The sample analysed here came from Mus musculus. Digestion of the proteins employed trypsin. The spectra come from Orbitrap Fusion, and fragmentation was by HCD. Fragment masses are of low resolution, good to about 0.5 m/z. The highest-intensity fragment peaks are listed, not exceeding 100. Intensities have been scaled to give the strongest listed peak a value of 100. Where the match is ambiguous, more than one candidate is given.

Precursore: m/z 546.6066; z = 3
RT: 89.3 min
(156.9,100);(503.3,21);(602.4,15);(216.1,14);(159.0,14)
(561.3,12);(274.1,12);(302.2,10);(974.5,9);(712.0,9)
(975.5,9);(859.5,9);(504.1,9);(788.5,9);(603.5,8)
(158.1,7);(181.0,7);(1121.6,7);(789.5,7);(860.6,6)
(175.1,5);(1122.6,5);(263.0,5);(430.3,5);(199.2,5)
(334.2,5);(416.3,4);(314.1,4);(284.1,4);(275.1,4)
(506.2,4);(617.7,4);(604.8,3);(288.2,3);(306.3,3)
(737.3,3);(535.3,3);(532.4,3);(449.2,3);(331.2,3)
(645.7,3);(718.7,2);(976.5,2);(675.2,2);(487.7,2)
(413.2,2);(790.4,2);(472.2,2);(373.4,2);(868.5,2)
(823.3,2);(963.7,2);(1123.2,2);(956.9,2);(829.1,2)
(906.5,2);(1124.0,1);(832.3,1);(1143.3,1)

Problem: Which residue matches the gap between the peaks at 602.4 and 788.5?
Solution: The step is 186.1; tryptophan (W) has residue mass 186.1 and matches it.

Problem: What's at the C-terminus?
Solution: R, that is, arginine.

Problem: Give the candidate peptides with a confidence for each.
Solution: SQDWFDAWVSKLR (almost certain)

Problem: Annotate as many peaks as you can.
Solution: 156.9 -> y_1-H2O or b_3-H2O++, 503.3 -> y_4, 602.4 -> y_5, 216.1 -> b_2, 159.0 -> imm. W, 561.3 -> y_9++, 302.2 -> y_5++, 974.5 -> y_8, 712.0 -> y_11++, 859.5 -> y_7, 504.1 -> y_4 isotope, 788.5 -> y_6, 603.5 -> y_5 isotope, 1121.6 -> y_9, 860.6 -> y_7 isotope, 175.1 -> y_1, 1122.6 -> y_9 isotope, 430.3 -> y_7++, 416.3 -> y_3, 314.1 -> b_3-NH3, 288.2 -> y_2, 331.2 -> b_3, 487.7 -> y_8++

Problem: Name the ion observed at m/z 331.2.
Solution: Assignment for m/z 331.2: b_3, i.e. the first 3 residues (SQD), charge 1+.

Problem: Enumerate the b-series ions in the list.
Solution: b2 and b3.

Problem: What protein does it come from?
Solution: Oxysterol-binding protein-related protein 6 (Osbpl6, Q8BXR9), residues 165 to 177.